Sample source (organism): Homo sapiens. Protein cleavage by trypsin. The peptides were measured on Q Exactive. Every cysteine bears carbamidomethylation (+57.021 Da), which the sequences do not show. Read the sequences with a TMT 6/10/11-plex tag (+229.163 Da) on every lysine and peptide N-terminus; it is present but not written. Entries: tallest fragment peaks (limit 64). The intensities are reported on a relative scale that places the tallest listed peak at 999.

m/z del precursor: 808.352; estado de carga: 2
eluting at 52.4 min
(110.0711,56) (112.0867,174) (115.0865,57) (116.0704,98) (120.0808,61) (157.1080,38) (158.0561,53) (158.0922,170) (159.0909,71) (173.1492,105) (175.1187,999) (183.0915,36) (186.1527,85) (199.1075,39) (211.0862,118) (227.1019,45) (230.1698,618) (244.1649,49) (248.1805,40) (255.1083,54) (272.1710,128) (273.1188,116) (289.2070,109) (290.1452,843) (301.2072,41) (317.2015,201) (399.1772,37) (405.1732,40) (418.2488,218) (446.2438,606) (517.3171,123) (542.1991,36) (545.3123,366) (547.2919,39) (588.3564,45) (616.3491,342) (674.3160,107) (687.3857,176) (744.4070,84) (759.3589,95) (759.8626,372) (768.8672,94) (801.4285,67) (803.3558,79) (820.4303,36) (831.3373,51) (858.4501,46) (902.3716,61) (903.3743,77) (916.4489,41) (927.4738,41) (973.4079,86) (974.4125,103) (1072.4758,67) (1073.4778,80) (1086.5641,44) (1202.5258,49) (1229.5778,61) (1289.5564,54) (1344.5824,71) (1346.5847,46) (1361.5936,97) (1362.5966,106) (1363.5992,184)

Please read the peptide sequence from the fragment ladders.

Precursor m/z = 808.352, charge = 2+, neutral mass = 1614.689 Da.

y series, C-terminal end first, starting from the mass of water plus a proton (19.018):
y1 175.1187: +156.1009 = R
y2 290.1452: +115.0265 = D
y3 405.1732: +115.0280 = D
From the last y ion up to MH+: 1210.52 = a stretch of undetermined residues

For the b series, read from the N-terminus and start from a proton (1.007):
b1 317.2015: +316.1942 = S with the terminal +229.16
b2 446.2438: +129.0423 = E
b3 545.3123: +99.0685 = V
b4 616.3491: +71.0368 = A
b5 687.3857: +71.0366 = A
b6 744.4070: +57.0213 = G
b7 801.4285: +57.0215 = G
b8 858.4501: +57.0216 = G

Across the two ladders, b 858.4501 to the complement of y 405.1732: 353.08 = a stretch of undetermined residues

Putting the steps together: SEVAAGGG{353.08}DDR. This is not a full sequence.

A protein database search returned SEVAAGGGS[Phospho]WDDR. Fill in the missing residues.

Gap 353.08 -> S[Phospho]W (353.078)
Peptide mass: 1614.688 Da (calculated).

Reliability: confident
Fragment ions: 112.0867 (immonium R-NH3), 157.1080 (y1-H2O), 158.0922 (y1-NH3), 159.0909 (immonium W), 175.1187 (y1), 230.1698 (intact tag), 273.1188 (y2-NH3), 289.2070 (a1), 290.1452 (y2), 317.2015 (b1), 405.1732 (y3), 418.2488 (a2), 446.2438 (b2), 517.3171 (a3), 545.3123 (b3), 588.3564 (a4), 616.3491 (b4), 687.3857 (b5), 744.4070 (b6), 759.3589 (p-H3PO4 2+), 801.4285 (b7), 831.3373 (y8-H3PO4), 858.4501 (b8), 902.3716 (y9-H3PO4), 927.4738 (b9-H3PO4), 973.4079 (y10-H3PO4), 974.4125 (y10-H3PO4 iso1), 1072.4758 (y11-H3PO4), 1073.4778 (y11-H3PO4 iso1)